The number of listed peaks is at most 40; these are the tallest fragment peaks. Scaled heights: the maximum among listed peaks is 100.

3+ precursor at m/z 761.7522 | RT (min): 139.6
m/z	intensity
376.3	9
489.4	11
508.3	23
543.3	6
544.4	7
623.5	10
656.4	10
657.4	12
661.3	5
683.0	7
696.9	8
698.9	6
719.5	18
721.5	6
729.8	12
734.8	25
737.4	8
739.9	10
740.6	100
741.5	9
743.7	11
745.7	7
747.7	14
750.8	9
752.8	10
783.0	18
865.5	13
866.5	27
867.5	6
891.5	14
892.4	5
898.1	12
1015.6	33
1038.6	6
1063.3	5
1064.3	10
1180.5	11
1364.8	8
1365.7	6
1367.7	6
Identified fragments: 376.3 is y1, 489.4 is y2, 623.5 is b8++, 657.4 is y9++, 696.9 is b9++, 719.5 is y4, 783.0 is b11++, 891.5 is y6, 892.4 is y6 M+1, 898.1 is b13++, 1038.6 is y7
Putative peptide: [TMT6plex]-REIQTIM[Oxidation]QFGDTEIK[TMT6plex] [fairly high]
Modifications: a TMT 6/10/11-plex tag on the N-terminus, oxidation on M7 and a TMT 6/10/11-plex tag on K15
Calculated mass: 2282.2346 Da
Matched intensity: 23%
Cleavages seen: 6 of 14
Source protein: Heat shock 70 kDa protein 12A (Hspa12a, Q8K0U4)
Organism: Mus musculus

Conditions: The sample material stems from Mus musculus. The proteins underwent trypsin digestion. MS/MS on Orbitrap Fusion Lumos, fragmentation by CID. Fragment m/z values are accurate only to about 0.5.